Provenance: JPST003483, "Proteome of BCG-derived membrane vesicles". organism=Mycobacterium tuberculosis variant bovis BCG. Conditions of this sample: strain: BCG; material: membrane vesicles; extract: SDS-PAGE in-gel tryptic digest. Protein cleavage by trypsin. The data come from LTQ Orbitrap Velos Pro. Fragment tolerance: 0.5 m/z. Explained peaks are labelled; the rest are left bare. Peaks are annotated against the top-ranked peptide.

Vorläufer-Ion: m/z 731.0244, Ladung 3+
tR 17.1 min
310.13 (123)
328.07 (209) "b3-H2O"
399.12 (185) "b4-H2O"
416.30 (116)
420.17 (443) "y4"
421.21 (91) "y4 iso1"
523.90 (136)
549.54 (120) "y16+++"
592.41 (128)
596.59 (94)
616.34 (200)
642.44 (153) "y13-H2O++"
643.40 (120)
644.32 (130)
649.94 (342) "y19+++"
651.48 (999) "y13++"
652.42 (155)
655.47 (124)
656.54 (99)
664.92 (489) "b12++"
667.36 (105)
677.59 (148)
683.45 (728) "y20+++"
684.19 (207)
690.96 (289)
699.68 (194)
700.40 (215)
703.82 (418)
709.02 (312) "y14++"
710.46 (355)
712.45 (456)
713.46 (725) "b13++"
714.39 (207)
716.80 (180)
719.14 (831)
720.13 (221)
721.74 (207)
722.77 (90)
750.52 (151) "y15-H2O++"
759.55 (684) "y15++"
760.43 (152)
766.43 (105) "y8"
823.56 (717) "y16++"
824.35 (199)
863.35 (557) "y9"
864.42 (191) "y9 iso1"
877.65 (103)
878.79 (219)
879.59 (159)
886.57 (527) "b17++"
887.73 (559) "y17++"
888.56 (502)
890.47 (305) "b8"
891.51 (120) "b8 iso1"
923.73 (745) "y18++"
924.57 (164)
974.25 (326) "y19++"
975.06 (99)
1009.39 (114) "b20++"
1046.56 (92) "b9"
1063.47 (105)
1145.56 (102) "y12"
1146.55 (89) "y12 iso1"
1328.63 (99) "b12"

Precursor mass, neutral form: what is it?
Multiplying (m/z − 1.00728) by 3 gives a neutral mass of 2190.051 Da.

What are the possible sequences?
- (ac)-TTTAEKTDRPGKPGSSDTSGR, probability 99%

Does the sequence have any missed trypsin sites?
The peptide has 1, after K6.

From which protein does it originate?
ATP synthase subunit beta (atpD, P9WPU5), residues 2 to 22.

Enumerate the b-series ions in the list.
b8, b9, b12, b13, b17 and b20.

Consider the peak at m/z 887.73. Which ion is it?
Identity of m/z 887.73: y17++ - the last 17 residues (EKTDRPGKPGSSDTSGR), charge 2+.